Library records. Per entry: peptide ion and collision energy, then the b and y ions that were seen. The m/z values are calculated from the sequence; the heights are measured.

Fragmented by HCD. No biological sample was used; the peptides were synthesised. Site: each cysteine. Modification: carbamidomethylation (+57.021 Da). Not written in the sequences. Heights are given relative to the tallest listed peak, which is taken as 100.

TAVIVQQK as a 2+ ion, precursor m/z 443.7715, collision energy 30
147.113/35 "y(1)"
173.092/100 "b(2)"
272.160/40 "b(3)"
275.171/33 "y(2)"
357.729/2 "y(6)++"
403.230/24 "y(3)"
502.298/80 "y(4)"
615.382/79 "y(5)"
714.451/73 "y(6)"
785.488/7 "y(7)"

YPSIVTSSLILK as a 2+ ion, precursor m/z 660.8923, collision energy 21
260.197/11 "y(2)"
261.123/33 "b(2)"
348.155/11 "b(3)"
461.239/22 "b(4)"
560.308/22 "b(5)"
579.361/100 "y(11)++"
761.477/44 "y(7)"
860.545/67 "y(8)"
1060.661/44 "y(10)"

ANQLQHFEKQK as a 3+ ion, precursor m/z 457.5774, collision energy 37
147.113/82 "y(1)"
186.087/77 "b(2)"
275.171/51 "y(2)"
314.146/17 "b(3)"
340.192/6 "y(5)++"
403.266/56 "y(3)"
408.722/60 "y(6)++"
472.751/5 "y(7)++"
529.293/21 "y(8)++"
532.309/52 "y(4)"
593.322/10 "y(9)++"
650.344/10 "y(10)++"
679.377/100 "y(5)"
816.436/80 "y(6)"
944.495/13 "y(7)"
1057.579/12 "y(8)"

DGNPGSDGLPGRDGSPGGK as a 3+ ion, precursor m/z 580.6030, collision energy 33
147.113/3 "y(1)"
173.056/14 "b(2)"
204.134/4 "y(2)"
261.156/2 "y(3)"
287.099/15 "b(3)"
358.208/16 "y(4)"
415.709/1 "y(9)++"
464.236/33 "y(10)++"
502.262/6 "y(6)"
520.778/2 "y(11)++"
549.289/29 "y(12)++"
606.802/12 "y(13)++"
617.289/2 "y(7)"
650.318/21 "y(14)++"
678.829/41 "y(15)++"
727.355/100 "y(16)++"
830.411/2 "y(9)"
927.464/39 "y(10)"
1040.548/1 "y(11)"
1097.570/7 "y(12)"

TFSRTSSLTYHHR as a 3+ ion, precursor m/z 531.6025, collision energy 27
175.119/46 "y(1)"
225.122/38 "y(3)++"
249.123/12 "b(2)"
306.654/35 "y(4)++"
312.178/50 "y(2)"
357.178/31 "y(5)++"
384.188/4 "b(7)++"
413.720/15 "y(6)++"
449.237/85 "y(3)"
457.236/4 "y(7)++"
491.254/27 "b(9)++"
492.257/4 "b(4)"
612.300/81 "y(4)"
641.315/50 "b(11)++"
672.842/100 "y(11)++"
709.844/27 "b(12)++"
713.348/81 "y(5)"
746.376/35 "y(12)++"
767.368/54 "b(7)"
880.452/38 "b(8)"
981.500/35 "b(9)"
1144.563/27 "b(10)"

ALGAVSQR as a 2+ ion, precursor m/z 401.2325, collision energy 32
175.119/6 "y(1)"
185.128/10 "b(2)"
242.150/10 "b(3)"
303.178/2 "y(2)"
313.187/1 "b(4)"
390.210/14 "y(3)"
489.278/16 "y(4)"
560.315/8 "y(5)"
617.337/100 "y(6)"
730.421/2 "y(7)"

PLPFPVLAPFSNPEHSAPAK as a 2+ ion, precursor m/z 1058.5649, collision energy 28
211.144/16 "b(2)"
308.197/11 "b(3)"
315.203/14 "y(3)"
386.240/4 "y(4)"
455.265/22 "b(4)"
473.272/4 "y(5)"
610.331/5 "y(6)"
641.315/3 "y(12)++"
651.386/8 "b(6)"
676.833/3 "y(13)++"
733.375/2 "y(14)++"
764.471/13 "b(7)"
822.433/1 "b(15)++"
831.436/51 "y(16)++"
835.508/21 "b(8)"
901.467/4 "b(17)++"
904.970/5 "y(17)++"
950.469/6 "y(9)"
953.497/100 "y(18)++"
985.512/1 "b(19)++"
1010.039/13 "y(19)++"
1037.501/3 "y(10)"
1184.569/1 "y(11)"
1281.622/76 "y(12)"
1352.659/28 "y(13)"
1465.743/13 "y(14)"
1564.812/3 "y(15)"
1661.865/22 "y(16)"